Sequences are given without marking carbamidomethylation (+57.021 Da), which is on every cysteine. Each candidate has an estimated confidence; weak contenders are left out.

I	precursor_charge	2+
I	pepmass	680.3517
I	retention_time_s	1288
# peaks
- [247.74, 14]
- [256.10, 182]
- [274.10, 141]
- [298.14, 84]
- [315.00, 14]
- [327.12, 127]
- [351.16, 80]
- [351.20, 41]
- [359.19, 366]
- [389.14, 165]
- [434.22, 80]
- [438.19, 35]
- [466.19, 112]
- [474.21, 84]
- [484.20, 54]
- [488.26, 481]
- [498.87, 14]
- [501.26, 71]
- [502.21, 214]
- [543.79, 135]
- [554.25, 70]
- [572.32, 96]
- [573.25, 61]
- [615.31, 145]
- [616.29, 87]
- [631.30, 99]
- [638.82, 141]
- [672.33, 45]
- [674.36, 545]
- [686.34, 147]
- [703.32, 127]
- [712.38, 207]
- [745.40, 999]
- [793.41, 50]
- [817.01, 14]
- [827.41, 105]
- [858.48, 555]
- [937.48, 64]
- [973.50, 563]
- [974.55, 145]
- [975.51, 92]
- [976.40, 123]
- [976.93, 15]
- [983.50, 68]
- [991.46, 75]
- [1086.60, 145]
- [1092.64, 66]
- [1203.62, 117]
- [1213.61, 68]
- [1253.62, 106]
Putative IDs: {"ASDIDIASVHGFK": "99%"}
Modified residues: none | Theoretical neutral mass: 1358.6830 Da | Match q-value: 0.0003 | Precursor neutral mass: 1358.689 Da
Labelled peaks: 274.10: b_3, 484.20: b_5-18, 488.26: y_4, 502.21: b_5, 543.79: y_10^2, 674.36: y_6, 686.34: b_7, 745.40: y_7, 858.48: y_8, 973.50: y_9, 1086.60: y_10, 1213.61: b_12

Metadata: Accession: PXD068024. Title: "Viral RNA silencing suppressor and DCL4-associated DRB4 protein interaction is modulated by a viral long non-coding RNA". The sample comes from Nicotiana benthamiana. Sample conditions: material: leaf; treatment: TurboID-EYFP-p14 (bait); extract: streptavidin enrichment of biotinylated proteins; dose: 200 µM biotin; time: 40 h post-infiltration plus 6 h biotin; method: timsTOF Pro 2, DDA. Digestion: trypsin.